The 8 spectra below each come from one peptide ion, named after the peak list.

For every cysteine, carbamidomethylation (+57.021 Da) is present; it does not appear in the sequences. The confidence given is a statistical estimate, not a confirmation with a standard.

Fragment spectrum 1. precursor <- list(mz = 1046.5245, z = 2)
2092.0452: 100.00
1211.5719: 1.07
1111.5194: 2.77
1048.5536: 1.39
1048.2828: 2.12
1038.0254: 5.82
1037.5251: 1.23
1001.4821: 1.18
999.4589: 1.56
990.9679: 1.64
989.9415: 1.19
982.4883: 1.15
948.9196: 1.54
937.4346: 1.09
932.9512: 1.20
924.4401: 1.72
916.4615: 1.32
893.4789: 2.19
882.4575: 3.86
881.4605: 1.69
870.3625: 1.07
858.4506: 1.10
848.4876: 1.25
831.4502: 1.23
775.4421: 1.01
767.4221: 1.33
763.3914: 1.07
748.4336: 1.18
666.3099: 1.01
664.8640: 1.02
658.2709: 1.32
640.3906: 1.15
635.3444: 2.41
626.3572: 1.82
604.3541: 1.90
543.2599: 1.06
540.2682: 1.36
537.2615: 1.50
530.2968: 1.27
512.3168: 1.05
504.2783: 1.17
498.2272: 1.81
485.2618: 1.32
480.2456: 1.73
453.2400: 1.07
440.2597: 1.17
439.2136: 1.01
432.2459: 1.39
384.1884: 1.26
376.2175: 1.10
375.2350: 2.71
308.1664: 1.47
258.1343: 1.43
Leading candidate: HVAMTLLDTEQSYVESLR
Conf.: fairly confident
Modified residues: none | Explained intensity: 67% | Bonds covered: 7 of 17 | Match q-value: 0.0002 | Observed mass: 2091.034 Da
Assigned peaks:
308.17 → b3
375.24 → y3
439.21 → b4
504.28 → y4
540.27 → b5
635.34 → b6-H2O
881.46 → b8
982.49 → b9
1037.53 → p-H2O²⁺
1038.03 → p-NH3²⁺
1211.57 → y10
2092.05 → p

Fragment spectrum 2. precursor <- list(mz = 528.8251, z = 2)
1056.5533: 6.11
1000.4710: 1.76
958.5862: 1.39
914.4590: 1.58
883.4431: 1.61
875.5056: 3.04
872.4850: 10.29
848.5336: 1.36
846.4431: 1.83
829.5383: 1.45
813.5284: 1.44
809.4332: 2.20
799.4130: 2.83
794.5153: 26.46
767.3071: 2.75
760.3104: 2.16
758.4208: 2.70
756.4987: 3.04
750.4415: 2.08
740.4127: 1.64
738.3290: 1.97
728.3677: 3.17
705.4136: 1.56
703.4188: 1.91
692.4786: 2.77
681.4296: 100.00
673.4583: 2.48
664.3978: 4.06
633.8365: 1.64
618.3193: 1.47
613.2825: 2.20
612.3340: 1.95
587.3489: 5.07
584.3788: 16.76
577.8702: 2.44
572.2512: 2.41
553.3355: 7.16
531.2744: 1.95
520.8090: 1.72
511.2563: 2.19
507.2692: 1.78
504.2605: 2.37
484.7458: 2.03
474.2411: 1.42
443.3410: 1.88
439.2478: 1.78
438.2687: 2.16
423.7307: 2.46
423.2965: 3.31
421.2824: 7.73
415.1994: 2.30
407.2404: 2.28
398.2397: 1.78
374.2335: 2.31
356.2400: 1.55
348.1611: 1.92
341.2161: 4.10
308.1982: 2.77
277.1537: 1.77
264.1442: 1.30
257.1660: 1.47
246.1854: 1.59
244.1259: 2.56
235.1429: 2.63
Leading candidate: VYIPPIINK
Conf.: fairly confident
Modified residues: none | Explained intensity: 58% | Bonds covered: 4 of 8 | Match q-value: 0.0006 | Observed mass: 1055.636 Da
Assigned peaks:
235.14 → a2
244.13 → y2-NH3
277.15 → YI internal
308.20 → IPP internal
341.22 → y6²⁺
374.23 → y3
421.28 → IPPI internal
438.27 → PIIN internal
584.38 → y5
664.40 → y6-NH3
681.43 → y6
794.52 → y7

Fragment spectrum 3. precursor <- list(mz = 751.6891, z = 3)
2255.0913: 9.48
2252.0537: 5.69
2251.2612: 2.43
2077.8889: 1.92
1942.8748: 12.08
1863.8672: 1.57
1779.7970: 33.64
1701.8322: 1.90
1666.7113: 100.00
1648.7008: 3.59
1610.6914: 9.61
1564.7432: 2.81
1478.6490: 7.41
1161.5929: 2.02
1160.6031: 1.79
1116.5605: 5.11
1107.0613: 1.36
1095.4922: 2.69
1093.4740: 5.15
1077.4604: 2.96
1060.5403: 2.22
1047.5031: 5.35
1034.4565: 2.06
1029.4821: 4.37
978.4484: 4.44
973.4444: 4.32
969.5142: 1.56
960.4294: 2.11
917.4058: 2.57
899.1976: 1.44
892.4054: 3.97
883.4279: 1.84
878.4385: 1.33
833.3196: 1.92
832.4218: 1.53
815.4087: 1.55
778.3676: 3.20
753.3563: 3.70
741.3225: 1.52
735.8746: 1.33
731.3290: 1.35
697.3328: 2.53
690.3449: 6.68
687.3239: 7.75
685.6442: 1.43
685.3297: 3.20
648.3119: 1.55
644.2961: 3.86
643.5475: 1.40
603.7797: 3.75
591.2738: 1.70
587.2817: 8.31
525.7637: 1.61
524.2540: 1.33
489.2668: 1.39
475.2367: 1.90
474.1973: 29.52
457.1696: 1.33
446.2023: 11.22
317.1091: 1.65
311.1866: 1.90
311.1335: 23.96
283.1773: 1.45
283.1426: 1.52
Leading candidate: VVHWYFSQLDSNSSNDINK
Conf.: fairly confident
Modified residues: none | Explained intensity: 10% | Bonds covered: 7 of 18 | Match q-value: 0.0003 | Observed mass: 2252.045 Da
Assigned peaks:
489.27 → y4
524.25 → b8²⁺
603.78 → y11²⁺
685.64 → y17³⁺
690.34 → y6
832.42 → b6
960.43 → y9-H2O
978.45 → y9
1029.48 → b8-H2O
1047.50 → b8
1093.47 → y10
1160.60 → b9

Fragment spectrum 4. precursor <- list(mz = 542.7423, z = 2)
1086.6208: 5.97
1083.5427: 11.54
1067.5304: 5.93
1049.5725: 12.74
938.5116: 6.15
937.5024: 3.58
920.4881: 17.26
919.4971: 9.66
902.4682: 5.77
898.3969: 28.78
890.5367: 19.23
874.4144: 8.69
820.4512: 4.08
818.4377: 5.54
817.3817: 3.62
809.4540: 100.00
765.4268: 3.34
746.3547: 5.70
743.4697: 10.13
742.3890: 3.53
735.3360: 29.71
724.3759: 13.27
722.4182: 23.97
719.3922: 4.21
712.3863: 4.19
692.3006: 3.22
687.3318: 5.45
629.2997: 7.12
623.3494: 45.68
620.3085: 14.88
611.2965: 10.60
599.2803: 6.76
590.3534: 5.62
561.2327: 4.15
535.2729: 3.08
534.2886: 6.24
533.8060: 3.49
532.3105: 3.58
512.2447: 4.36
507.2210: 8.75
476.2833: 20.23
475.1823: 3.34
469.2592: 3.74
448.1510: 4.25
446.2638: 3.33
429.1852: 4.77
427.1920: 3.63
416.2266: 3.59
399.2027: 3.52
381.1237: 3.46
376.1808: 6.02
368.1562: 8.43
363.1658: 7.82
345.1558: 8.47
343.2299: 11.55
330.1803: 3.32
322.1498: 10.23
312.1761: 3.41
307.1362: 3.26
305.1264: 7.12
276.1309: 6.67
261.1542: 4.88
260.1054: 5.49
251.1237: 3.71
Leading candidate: WYDLMDNK
Conf.: confident
Modified residues: none | Explained intensity: 17% | Bonds covered: 6 of 7 | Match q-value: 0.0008 | Observed mass: 1083.470 Da
Assigned peaks:
261.15 → y2
322.15 → a2
376.18 → y3
507.22 → y4
620.31 → y5
735.34 → y6
898.40 → y7

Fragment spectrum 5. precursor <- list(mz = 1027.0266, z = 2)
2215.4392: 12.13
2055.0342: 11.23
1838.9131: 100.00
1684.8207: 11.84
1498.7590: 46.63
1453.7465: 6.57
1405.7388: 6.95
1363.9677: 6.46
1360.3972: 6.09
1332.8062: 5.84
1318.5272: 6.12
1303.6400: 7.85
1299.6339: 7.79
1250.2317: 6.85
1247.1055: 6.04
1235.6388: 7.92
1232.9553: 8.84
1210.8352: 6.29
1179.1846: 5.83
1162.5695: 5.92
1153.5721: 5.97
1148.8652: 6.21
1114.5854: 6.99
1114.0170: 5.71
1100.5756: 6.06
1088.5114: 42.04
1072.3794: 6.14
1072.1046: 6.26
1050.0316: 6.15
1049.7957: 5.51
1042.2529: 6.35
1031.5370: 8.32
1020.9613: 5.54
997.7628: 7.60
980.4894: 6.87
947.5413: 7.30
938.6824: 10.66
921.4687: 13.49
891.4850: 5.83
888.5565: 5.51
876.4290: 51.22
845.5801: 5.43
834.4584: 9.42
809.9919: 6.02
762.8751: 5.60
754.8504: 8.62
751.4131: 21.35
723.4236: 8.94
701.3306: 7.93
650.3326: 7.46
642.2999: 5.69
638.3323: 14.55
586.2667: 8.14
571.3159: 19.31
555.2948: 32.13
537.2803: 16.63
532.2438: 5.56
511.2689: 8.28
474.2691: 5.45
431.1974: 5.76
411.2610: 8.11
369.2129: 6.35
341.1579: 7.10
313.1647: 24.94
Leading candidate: TLPGWPVTLPDPGMSLTDR
Conf.: fairly confident
Modified residues: none | Explained intensity: 50% | Bonds covered: 6 of 18 | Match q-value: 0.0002 | Observed mass: 2052.039 Da
Assigned peaks:
369.21 → b4
411.26 → PVTL internal
537.28 → b5-H2O
555.29 → b5
638.33 → PGWPVT internal
723.42 → a7
751.41 → b7
834.46 → b8-H2O
876.43 → y8
947.54 → b9-H2O
1088.51 → y10
1498.76 → y14
1684.82 → y15
1838.91 → y17

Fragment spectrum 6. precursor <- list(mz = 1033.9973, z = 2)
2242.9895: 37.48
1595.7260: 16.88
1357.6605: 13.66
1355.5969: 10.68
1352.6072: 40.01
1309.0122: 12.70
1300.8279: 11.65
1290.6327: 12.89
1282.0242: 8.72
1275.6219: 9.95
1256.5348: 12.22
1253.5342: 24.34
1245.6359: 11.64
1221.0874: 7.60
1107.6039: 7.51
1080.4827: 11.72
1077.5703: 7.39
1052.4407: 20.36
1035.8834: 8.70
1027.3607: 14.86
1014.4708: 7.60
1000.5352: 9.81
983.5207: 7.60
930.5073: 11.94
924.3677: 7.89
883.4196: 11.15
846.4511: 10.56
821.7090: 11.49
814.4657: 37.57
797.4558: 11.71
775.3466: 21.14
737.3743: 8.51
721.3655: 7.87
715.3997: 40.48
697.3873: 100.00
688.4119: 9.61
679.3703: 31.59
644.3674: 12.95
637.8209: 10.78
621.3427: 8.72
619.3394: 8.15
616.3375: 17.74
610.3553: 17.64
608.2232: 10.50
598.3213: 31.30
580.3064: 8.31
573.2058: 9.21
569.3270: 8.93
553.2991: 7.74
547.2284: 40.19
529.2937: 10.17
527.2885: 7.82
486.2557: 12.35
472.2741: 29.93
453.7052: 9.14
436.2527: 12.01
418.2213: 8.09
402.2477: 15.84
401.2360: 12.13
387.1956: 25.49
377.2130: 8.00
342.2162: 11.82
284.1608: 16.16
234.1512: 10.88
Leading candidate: STLVAGSVVMAFEEVCPDR
Conf.: confident
Modified residues: only the fixed ones | Explained intensity: 46% | Bonds covered: 10 of 18 | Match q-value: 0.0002 | Observed mass: 2065.980 Da
Assigned peaks:
284.16 → b3-H2O
387.20 → y3
401.24 → b4
472.27 → b5
529.29 → b6
547.23 → y4
598.32 → b7-H2O
616.34 → b7
697.39 → b8-H2O
715.40 → b8
775.35 → y6
814.47 → b9
883.42 → y16²⁺
1253.53 → y10
1352.61 → y11
1595.73 → y14

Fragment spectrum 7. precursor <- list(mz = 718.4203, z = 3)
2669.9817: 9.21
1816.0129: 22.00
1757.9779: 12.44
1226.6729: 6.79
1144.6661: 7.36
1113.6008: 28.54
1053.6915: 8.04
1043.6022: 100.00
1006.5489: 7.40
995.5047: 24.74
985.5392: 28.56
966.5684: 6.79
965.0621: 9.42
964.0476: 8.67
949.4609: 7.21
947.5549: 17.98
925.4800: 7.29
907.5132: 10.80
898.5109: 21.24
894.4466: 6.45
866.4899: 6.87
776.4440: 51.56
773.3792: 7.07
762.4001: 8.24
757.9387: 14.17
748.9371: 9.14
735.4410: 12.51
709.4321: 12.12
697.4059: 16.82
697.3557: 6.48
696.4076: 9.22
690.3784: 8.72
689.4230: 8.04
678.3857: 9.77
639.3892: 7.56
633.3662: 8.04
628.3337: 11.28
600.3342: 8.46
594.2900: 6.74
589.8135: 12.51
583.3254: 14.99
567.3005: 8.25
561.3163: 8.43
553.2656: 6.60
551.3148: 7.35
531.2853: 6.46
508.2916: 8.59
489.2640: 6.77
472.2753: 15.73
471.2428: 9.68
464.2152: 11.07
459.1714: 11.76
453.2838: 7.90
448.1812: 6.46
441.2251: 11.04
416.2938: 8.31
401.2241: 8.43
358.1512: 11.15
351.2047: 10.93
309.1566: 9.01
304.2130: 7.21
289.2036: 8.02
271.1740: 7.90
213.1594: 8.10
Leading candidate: LIIGQNGILSTPAVSCIIRK
Conf.: fairly confident
Modified residues: only the fixed ones | Explained intensity: 33% | Bonds covered: 9 of 19 | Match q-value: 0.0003 | Observed mass: 2152.239 Da
Assigned peaks:
416.29 → y3
639.39 → b6
678.39 → b7-H2O
689.42 → y5
696.41 → b7
748.94 → y14-H2O²⁺
757.94 → y14²⁺
776.44 → y6
898.51 → y17-H2O²⁺
907.51 → y17²⁺
964.05 → y18²⁺
1043.60 → y9
1144.67 → y10

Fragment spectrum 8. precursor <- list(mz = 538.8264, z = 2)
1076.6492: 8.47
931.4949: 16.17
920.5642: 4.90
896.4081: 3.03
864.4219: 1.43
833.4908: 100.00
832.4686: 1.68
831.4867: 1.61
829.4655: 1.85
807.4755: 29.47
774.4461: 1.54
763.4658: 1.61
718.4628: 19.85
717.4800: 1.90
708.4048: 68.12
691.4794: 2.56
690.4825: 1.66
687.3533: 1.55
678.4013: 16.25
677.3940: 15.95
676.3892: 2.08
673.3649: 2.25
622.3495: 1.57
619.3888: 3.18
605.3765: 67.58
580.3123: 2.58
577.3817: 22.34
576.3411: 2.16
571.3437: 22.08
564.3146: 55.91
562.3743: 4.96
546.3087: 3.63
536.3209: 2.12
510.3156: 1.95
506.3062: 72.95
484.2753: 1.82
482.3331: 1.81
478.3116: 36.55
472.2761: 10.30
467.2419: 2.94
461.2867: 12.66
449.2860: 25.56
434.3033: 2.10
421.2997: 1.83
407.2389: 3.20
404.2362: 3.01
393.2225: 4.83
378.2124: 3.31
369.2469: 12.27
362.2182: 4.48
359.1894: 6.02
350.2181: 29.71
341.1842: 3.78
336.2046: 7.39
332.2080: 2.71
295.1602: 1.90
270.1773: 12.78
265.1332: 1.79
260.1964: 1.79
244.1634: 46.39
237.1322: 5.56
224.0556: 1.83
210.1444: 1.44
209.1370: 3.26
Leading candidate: GVIVHVIDPK
Conf.: confident
Modified residues: none | Explained intensity: 75% | Bonds covered: 8 of 9 | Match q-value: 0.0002 | Observed mass: 1075.638 Da
Assigned peaks:
237.13 → VH internal
244.16 → y2
270.18 → b3
336.20 → VHV internal
341.18 → y3-H2O
350.22 → IVH internal
359.19 → y3
369.25 → b4
404.24 → y7²⁺
449.29 → VIVH internal
472.28 → y4
478.31 → a5
506.31 → b5
510.32 → y9²⁺
571.34 → y5
577.38 → a6
605.38 → b6
708.40 → y6
718.46 → b7
807.48 → y7
833.49 → b8
920.56 → y8
1076.65 → p

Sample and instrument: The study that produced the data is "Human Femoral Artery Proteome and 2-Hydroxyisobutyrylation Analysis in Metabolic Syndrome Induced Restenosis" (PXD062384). Sample species: Homo sapiens. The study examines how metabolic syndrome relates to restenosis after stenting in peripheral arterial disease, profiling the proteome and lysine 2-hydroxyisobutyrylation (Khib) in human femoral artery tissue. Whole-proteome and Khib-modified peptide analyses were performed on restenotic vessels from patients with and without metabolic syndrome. The peptides come from proteins digested with trypsin. Recorded on timsTOF Pro. Peaks come from MaxQuant's processed lists, in which most multiply charged fragments are given as 1+.